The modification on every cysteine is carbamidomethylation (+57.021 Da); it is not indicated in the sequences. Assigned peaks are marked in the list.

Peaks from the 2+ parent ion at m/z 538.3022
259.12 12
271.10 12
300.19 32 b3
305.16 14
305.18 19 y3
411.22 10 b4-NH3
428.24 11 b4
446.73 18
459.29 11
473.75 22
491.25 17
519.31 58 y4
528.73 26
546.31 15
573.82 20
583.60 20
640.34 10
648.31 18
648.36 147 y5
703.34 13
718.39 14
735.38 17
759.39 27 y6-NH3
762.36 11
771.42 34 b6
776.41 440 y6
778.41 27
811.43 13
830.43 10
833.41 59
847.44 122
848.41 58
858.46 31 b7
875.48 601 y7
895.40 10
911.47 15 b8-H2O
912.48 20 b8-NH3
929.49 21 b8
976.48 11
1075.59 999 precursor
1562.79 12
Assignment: SLVQEK(+86.04)SAK
Match confidence: 0.90
PTMs: hydroxyisobutyrylation on K6
Chemical formula: C46H82N12O17
Monoisotopic mass: 1074.5921 Da
Bond coverage: 7 of 8
From protein: Nucleotide exchange factor SIL1 (Sil1, Q9EPK6)
Species: Mus musculus
Measured neutral mass: 1074.590 Da
Residues the ladder does not order: S1-L2

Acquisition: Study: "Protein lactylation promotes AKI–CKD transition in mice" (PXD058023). Sample species: Mus musculus. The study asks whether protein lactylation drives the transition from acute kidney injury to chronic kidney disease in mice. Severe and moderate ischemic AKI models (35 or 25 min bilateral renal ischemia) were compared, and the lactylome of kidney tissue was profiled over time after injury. The sample: material: kidney. The proteins underwent trypsin digestion. Acquisition instrument: timsTOF Pro. Fragment peaks have been charge-reduced to 1+ wherever their charge could be determined.